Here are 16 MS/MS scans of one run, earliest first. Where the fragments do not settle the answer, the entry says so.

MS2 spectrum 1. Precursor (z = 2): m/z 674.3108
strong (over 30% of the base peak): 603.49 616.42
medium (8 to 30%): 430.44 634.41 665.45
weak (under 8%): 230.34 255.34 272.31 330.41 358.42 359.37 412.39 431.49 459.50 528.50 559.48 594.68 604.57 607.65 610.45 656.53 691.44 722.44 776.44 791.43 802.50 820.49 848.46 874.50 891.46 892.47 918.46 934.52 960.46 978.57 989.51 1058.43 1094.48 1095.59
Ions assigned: y2 +PR = 272.31 | y4 +AS = 430.44 | y6 +YE = 722.44 | b1 +[TMT6plex]-Q = 358.42 | b2 +T = 459.50 | b5 +S[Phospho]YE = 918.46 | b6 +A = 989.51 | y2-NH3 = 255.34 | y7-H3PO4 = 791.43 | y8-H3PO4 = 892.47 | b3-H3PO4 = 528.50 | b4-H3PO4 = 691.44 | b5-H3PO4 = 820.49 | b6-H3PO4 = 891.46 | b7-H3PO4 = 978.57 | b7-H2O = 1058.43 | parent-H2O 2+ = 665.45
Peptide: [TMT6plex]-QTS[Phospho]YEASPR (0.95)

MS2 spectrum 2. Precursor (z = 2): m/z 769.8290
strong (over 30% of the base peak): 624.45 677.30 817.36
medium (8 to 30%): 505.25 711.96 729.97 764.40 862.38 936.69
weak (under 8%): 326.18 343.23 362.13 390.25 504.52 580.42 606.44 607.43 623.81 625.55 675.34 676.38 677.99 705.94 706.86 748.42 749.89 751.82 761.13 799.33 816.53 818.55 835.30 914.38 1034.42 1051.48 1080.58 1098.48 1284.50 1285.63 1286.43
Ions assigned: y3 +PAR = 343.23 | y6 +PPS = 624.45 | y8 +AS[Phospho] = 862.38 | y10 +GD = 1034.42 | b1 +[TMT6plex]-C[Carbamidomethyl] = 390.25 | b2 +D = 505.25 | b4 +GD = 677.30 | b5 +A = 748.42 | y3-NH3 = 326.18 | y6-H2O = 606.44 | y8-H3PO4 = 764.40 | y11-H3PO4 = 1051.48 | b6-H3PO4 = 817.36 | b7-H3PO4 = 914.38 | b9-H3PO4 = 1098.48 | y6 iso1 = 625.55 | b6-H3PO4 iso1 = 818.55
Peptide: [TMT6plex]-C[Carbamidomethyl]DGDAS[Phospho]PPSPAR (0.65); else [TMT6plex]-C[Carbamidomethyl]DGDASPPS[Phospho]PAR (0.30)

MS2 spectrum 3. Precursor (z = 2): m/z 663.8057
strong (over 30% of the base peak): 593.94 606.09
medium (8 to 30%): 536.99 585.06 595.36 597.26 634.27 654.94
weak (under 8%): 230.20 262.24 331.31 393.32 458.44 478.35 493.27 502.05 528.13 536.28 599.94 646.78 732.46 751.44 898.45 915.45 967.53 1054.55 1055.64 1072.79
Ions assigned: y2 +SR = 262.24 | y5 +RFS[Phospho] = 732.46 | b1 +[TMT6plex]-Y = 393.32 | b3 +SD = 595.36 | b4 +R = 751.44 | y3-H3PO4 = 331.31 | y4-H3PO4 = 478.35 | y5-H3PO4 = 634.27 | b6-H3PO4 = 967.53 | b7-H3PO4 = 1054.55 | b7-H3PO4 2+ = 528.13 | parent-H2O 2+ = 654.94 | b7-H3PO4 iso1 = 1055.64
Peptide: [TMT6plex]-YSDRFS[Phospho]SR (0.65); else [TMT6plex]-YSDRFSS[Phospho]R (0.30)

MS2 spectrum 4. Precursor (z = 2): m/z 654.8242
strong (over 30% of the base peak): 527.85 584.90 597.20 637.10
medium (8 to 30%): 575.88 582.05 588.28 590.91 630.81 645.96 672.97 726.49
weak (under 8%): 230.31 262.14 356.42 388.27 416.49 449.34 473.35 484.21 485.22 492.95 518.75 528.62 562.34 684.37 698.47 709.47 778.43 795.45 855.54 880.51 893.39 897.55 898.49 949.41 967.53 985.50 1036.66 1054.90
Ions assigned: b1 +[TMT6plex]-W = 416.49 | b2 +G = 473.35 | b4 +PR = 726.49 | b6 +PG = 880.51 | b7 +S = 967.53 | y5-H3PO4 = 485.22 | y8-H3PO4 = 795.45 | b4-NH3 = 709.47 | b7-H2O = 949.41 | b8-H3PO4 = 1036.66 | b8-H3PO4 2+ = 518.75 | parent-H2O 2+ = 645.96
Peptide: [TMT6plex]-WGPRPGSS[Phospho]R (0.70); else [TMT6plex]-WGPRPGS[Phospho]SR (0.20)

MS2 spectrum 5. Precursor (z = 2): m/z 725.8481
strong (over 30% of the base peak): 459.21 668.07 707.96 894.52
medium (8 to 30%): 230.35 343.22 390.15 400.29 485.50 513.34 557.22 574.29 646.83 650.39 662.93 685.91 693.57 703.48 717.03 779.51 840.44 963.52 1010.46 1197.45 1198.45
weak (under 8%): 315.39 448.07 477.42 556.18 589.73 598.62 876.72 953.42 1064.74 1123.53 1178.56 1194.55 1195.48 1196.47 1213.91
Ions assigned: y3 +TNR = 390.15 | y4 +S[Phospho] = 557.22 | b1 +[TMT6plex]-L = 343.22 | b2 +G = 400.29 | b3 +I = 513.34 | b4 +H = 650.39 | b5 +E = 779.51 | b6 +D = 894.52 | y4-H3PO4 = 459.21 | y5-H3PO4 = 574.29 | y7-H3PO4 = 840.44 | y8-H3PO4 = 953.42 | y8-H3PO4 2+ = 477.42 | y9-H3PO4 = 1010.46 | b7-H3PO4 = 963.52 | b8-H3PO4 = 1064.74 | b9-H3PO4 = 1178.56 | b9-H3PO4 2+ = 589.73 | a1 = 315.39 | a3 = 485.50 | parent-H2O 2+ = 717.03
Peptide: [TMT6plex]-LGIHEDS[Phospho]TNR (0.85); else [TMT6plex]-LGIHEDST[Phospho]NR (0.10)

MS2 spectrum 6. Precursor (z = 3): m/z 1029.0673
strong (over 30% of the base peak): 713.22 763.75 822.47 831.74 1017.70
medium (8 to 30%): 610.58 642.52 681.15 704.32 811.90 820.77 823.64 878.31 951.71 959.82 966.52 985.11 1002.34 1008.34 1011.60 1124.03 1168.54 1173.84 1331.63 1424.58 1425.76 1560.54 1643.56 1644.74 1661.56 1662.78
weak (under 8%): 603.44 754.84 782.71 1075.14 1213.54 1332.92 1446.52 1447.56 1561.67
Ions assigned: y6 = 610.58 | y8 +PD = 822.47 | y9 +E = 951.71 | y11 +DM[Oxidation] = 1213.54 | y13 +PN = 1424.58 | y13 2+ = 713.22 | y14 2+ +T = 763.75 | y15 2+ +N = 820.77 | y16 2+ +D = 878.31 | y17 2+ +Y = 959.82 | y21 2+ = 1173.84 | b6 = 966.52 | b8 +SD = 1168.54 | b9 +Y = 1331.63 | b10 +D = 1446.52 | b11 +N = 1560.54 | b12 +T = 1661.56 | b12 2+ = 831.74 | b4-H3PO4 = 642.52 | b12-H3PO4 2+ = 782.71 | y8 iso1 = 823.64 | y13 iso1 = 1425.76 | b10 iso1 = 1447.56 | b11 iso1 = 1561.67
Peptide: [TMT6plex]-QNST[Phospho]PESDYDNTPNDM[Oxidation]EPDGM[Oxidation]GSSR (0.45); else [TMT6plex]-QNS[Phospho]TPESDYDNTPNDM[Oxidation]EPDGM[Oxidation]GSSR (0.35); else [TMT6plex]-QNSTPES[Phospho]DYDNTPNDM[Oxidation]EPDGM[Oxidation]GSSR (0.05)

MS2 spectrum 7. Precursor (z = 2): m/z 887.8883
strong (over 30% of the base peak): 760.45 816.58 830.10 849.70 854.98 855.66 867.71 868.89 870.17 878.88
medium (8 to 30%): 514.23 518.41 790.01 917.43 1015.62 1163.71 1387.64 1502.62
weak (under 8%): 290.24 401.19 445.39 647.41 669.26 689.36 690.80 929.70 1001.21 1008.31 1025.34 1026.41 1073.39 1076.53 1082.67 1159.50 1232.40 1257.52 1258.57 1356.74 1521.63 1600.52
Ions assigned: y2 +DR = 290.24 | y4 +VE = 518.41 | y5 +E = 647.41 | y6 +L = 760.45 | y9 +SND = 1076.53 | y10 +S = 1163.71 | b2 +[TMT6plex]-TN = 445.39 | b7 = 1015.62 | b9 +LE = 1257.52 | b10 +V = 1356.74 | y3-H2O = 401.19 | b3-H3PO4 = 514.23 | b7-H3PO4 = 917.43 | b9-H3PO4 = 1159.50 | b11-H3PO4 = 1387.64 | b12-H3PO4 = 1502.62 | parent-H2O 2+ = 878.88
Peptide: [TMT6plex]-TNS[Phospho]SSNDLEVEDR (0.85); else [TMT6plex]-TNSS[Phospho]SNDLEVEDR (0.10)

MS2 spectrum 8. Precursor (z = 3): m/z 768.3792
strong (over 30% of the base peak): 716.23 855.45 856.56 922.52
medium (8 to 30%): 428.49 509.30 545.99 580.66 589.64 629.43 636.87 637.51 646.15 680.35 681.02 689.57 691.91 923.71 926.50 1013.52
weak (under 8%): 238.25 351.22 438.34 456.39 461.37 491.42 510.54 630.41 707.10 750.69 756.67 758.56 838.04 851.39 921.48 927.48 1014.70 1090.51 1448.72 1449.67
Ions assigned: y6 = 629.43 | y7 +E = 758.56 | y8 +P = 855.45 | y8 2+ = 428.49 | y9 +A = 926.50 | y10 +S = 1013.52 | b6 = 851.39 | b9 +APA = 1090.51 | b9 2+ = 545.99 | b10 2+ +S = 589.64 | b11 2+ +L = 646.15 | b12 2+ +S = 689.57 | b13 +A = 1448.72 | b8-H3PO4 = 921.48 | b11-H2O 2+ = 636.87 | b12-H2O 2+ = 680.35 | b13-H2O 2+ = 716.23 | b10-H2O 2+ or b10-NH3 2+ = 580.66 | y6 iso1 = 630.41 | y8 iso1 = 856.56 | y9 iso1 = 927.48 | y10 iso1 = 1014.70 | b13 iso1 = 1449.67
Peptide: [TMT6plex]-AQSS[Phospho]PAAPASLSAPEPASQAR (0.80); else [TMT6plex]-AQS[Phospho]SPAAPASLSAPEPASQAR (0.20)

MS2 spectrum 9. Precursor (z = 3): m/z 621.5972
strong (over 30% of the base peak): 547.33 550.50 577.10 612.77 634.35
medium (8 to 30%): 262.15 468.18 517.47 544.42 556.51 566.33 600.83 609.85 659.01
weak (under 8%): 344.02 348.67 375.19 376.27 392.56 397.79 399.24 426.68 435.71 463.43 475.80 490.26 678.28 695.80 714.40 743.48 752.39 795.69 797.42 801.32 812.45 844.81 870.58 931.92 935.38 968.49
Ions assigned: y2 +SR = 262.15 | y3 +I = 375.19 | y4 +D = 490.26 | y5 +G = 547.33 | y6 +S = 634.35 | y7 +Y = 797.42 | y7 2+ = 399.24 | y11 2+ = 612.77 | b5 = 812.45 | b9 2+ = 659.01 | b12 2+ +GDI = 801.32 | b13 2+ +S = 844.81 | y9-H2O 2+ = 517.47 | b5-H3PO4 = 714.40 | b7-H3PO4 = 968.49 | b8-H3PO4 2+ = 566.33 | b9-H3PO4 2+ = 609.85 | b10-H2O 2+ = 678.28 | b11-H3PO4 2+ = 695.80 | b12-H3PO4 2+ = 752.39
Peptide: [TMT6plex]-QLS[Phospho]SSS[Phospho]SYSGDISR (0.25); else [TMT6plex]-QLS[Phospho]SSSS[Phospho]YSGDISR (0.20); else [TMT6plex]-QLSS[Phospho]SS[Phospho]SYSGDISR (0.10); else [TMT6plex]-QLSS[Phospho]SSS[Phospho]YSGDISR (0.10)

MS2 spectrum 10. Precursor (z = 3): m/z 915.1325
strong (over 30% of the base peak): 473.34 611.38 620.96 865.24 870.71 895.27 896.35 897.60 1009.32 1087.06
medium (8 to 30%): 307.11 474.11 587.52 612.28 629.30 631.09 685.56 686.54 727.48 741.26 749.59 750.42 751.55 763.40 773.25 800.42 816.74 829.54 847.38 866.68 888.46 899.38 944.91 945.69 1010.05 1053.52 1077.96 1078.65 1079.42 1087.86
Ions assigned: y2 +PK[TMT6plex] = 473.34 | y4 +SS[Phospho] = 727.48 | b1 +[TMT6plex]-K[TMT6plex] = 587.52 | b8 2+ = 620.96 | b9 2+ +E = 685.56 | b11 2+ +ET = 800.42 | b12 2+ +E = 865.24 | b13 2+ +C[Carbamidomethyl] = 944.91 | b14 2+ +Q = 1009.32 | y4-H3PO4 = 629.30 | y12-H2O 2+ = 829.54 | b4-H2O = 866.68 | b16-H3PO4 2+ = 1087.06
Peptide: [TMT6plex]-K[TMT6plex]PLSLAGDEETEC[Carbamidomethyl]QSS[Phospho]PK[TMT6plex] (0.90); else [TMT6plex]-K[TMT6plex]PLSLAGDEETEC[Carbamidomethyl]QS[Phospho]SPK[TMT6plex] (0.10)

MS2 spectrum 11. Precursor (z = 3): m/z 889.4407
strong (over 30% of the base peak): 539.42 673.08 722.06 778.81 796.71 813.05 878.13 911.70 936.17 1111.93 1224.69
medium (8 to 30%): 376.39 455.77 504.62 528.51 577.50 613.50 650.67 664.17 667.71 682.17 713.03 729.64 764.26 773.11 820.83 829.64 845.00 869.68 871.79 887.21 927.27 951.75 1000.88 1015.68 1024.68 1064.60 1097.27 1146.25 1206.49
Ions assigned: y1 +K[TMT6plex] = 376.39 | y2 +Y = 539.42 | y3 +Q = 667.71 | y4 +E = 796.71 | y5 +D = 911.70 | y6 +L = 1024.68 | y7 +S = 1111.93 | y8 +I = 1224.69 | b9 2+ = 577.50 | b12 2+ +SSD = 722.06 | b13 2+ +I = 778.81 | b16 2+ +SLD = 936.17 | b17 2+ +E = 1000.88 | b19 2+ +QY = 1146.25 | b9-H3PO4 2+ = 528.51 | b12-H3PO4 2+ = 673.08 | b12-H2O 2+ = 713.03 | b13-H3PO4 2+ = 729.64 | b14-H3PO4 2+ = 773.11 | b15-H3PO4 2+ = 829.64 | b15-H2O 2+ = 869.68 | b16-H3PO4 2+ = 887.21 | b16-H2O 2+ = 927.27 | b17-H3PO4 2+ = 951.75 | b18-H3PO4 2+ = 1015.68 | b19-H3PO4 2+ = 1097.27 | b18 2+ or b8-H2O = 1064.60
Peptide: [TMT6plex]-RTGSNIS[Phospho]GASSDISLDEQYK[TMT6plex] (0.50); else [TMT6plex]-RTGS[Phospho]NISGASSDISLDEQYK[TMT6plex] (0.20); else [TMT6plex]-RTGSNISGAS[Phospho]SDISLDEQYK[TMT6plex] (0.10); else [TMT6plex]-RTGSNISGASS[Phospho]DISLDEQYK[TMT6plex] (0.10)

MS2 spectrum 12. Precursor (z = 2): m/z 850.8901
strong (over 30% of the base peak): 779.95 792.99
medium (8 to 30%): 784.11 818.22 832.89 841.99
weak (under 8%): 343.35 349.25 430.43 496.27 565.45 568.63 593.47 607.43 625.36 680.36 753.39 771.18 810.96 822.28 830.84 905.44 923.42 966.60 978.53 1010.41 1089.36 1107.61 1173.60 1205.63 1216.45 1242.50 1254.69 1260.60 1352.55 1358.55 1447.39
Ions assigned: y3 +SSR = 349.25 | y4 +F = 496.27 | y5 +E = 625.36 | b1 +[TMT6plex]-L = 343.35 | b2 +S = 430.43 | b3 +Y = 593.47 | b4 +S = 680.36 | y7-H3PO4 = 822.28 | y8-H3PO4 = 923.42 | y9-H3PO4 = 1010.41 | y10-H3PO4 = 1173.60 | y11-H3PO4 = 1260.60 | b7-H3PO4 = 978.53 | b8-H3PO4 = 1107.61 | b9-H3PO4 = 1254.69 | parent-H2O 2+ = 841.99
Peptide: [TMT6plex]-LSYSTS[Phospho]QEFSSR (0.80); else [TMT6plex]-LSYST[Phospho]SQEFSSR (0.15)

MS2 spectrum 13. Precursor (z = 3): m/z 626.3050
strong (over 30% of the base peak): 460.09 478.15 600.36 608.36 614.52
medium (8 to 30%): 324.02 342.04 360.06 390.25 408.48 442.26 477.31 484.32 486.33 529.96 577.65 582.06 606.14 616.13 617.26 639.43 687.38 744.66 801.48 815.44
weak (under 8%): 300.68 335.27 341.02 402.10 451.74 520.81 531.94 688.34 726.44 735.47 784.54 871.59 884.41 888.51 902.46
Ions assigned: y3 +SQR = 390.25 | y5 +PI = 600.36 | y5 2+ = 300.68 | y6 +S = 687.38 | y7 +N = 801.48 | y8 +S = 888.51 | y10 2+ +SS = 531.94 | b5 = 815.44 | b5 2+ = 408.48 | b6 +S = 902.46 | b10 2+ = 639.43 | b12 2+ +PI = 744.66 | b4-H2O = 726.44 | b6-H2O = 884.41 | b8-H2O 2+ = 529.96 | b12-H2O 2+ = 735.47 | y4-NH3 or b7-H2O 2+ = 486.33 | y6 iso1 = 688.34
Peptide: [TMT6plex]-S[Phospho]FSLASSSNSPISQR (0.55); else [TMT6plex]-SFS[Phospho]LASSSNSPISQR (0.35)

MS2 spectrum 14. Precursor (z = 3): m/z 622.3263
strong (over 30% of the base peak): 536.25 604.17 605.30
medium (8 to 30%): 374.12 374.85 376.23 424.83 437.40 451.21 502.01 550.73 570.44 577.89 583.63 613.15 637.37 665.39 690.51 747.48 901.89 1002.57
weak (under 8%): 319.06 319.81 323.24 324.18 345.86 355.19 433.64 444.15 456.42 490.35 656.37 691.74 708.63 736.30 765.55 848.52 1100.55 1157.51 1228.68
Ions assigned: y1 +K[TMT6plex] = 376.23 | y2 +C[Carbamidomethyl] = 536.25 | y3 +T = 637.37 | y4 +A = 708.63 | y5 +G = 765.55 | y6 2+ +T = 433.64 | b2 +[TMT6plex]-II = 456.42 | b8 = 1100.55 | b8 2+ = 550.73 | b9 +G = 1157.51 | b10 +A = 1228.68 | b11 2+ +T = 665.39 | y4-H2O = 690.51 | y5-H2O = 747.48 | y6-H2O = 848.52 | y6-H2O 2+ = 424.83 | b8-H3PO4 = 1002.57 | b8-H3PO4 2+ = 502.01 | b9-H2O 2+ = 570.44 | b12-H2O 2+ = 736.30 | b7-H3PO4 2+ or b6 2+ = 451.21
Peptide: [TMT6plex]-IIYGGS[Phospho]VTGATC[Carbamidomethyl]K[TMT6plex] (0.85); else [TMT6plex]-IIY[Phospho]GGSVTGATC[Carbamidomethyl]K[TMT6plex] (0.15)

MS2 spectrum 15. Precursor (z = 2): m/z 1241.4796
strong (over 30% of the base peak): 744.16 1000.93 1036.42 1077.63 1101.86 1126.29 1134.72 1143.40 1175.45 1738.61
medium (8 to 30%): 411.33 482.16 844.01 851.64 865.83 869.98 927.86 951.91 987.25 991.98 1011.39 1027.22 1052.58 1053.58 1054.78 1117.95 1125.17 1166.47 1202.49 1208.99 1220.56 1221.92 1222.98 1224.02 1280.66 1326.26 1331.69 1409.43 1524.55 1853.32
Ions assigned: y3 +MFN = 411.33 | y4 +A = 482.16 | y6 +DF = 744.16 | y10 = 1202.49 | y11 +E = 1331.69 | b8 = 1280.66 | b9 +E = 1409.43 | b10 +D = 1524.55 | b12 +DV = 1738.61
Peptide: [TMT6plex]-YFAES[Phospho]DEEEDDVDFAMFN (0.90)

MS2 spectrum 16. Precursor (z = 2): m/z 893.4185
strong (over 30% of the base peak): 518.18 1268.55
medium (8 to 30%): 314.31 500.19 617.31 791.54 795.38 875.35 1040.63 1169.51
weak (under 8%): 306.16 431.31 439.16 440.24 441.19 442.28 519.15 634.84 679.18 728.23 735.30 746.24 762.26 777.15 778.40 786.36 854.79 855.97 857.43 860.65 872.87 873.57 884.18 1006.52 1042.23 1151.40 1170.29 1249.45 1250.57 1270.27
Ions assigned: y2 +TW = 306.16 | y4 +PD = 518.18 | y5 +V = 617.31 | y6 +E = 746.24 | y8 +LF = 1006.52 | b4 = 679.18 | b7 +TLF = 1040.63 | b8 +E = 1169.51 | b9 +V = 1268.55 | y4-H2O = 500.19 | y6-H2O = 728.23 | b5-H2O = 762.26 | b6-H3PO4 = 795.38 | b8-H2O = 1151.40 | b6-H2O or y7-H2O = 875.35 | y4 iso1 = 519.15
Peptide: [TMT6plex]-NS[Phospho]PATLFEVPDTW (0.90); else [TMT6plex]-NSPAT[Phospho]LFEVPDTW (0.10)

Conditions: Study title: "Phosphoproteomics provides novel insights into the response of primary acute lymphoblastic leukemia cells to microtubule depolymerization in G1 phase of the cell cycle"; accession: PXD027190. The sample was taken from Homo sapiens. Sample details: strain: ALL-5 primary acute lymphoblastic leukemia cells; material: cells (G1 phase, elutriated); health: acute lymphoblastic leukemia; medium: Iscove's Modified Dulbecco's Medium with supplements; extract: phosphopeptide enriched (TiO2 and Fe-NTA). enzyme=trypsin. The measurements were made on Orbitrap Fusion Lumos. Fragment masses are of low resolution, good to about 0.5 m/z.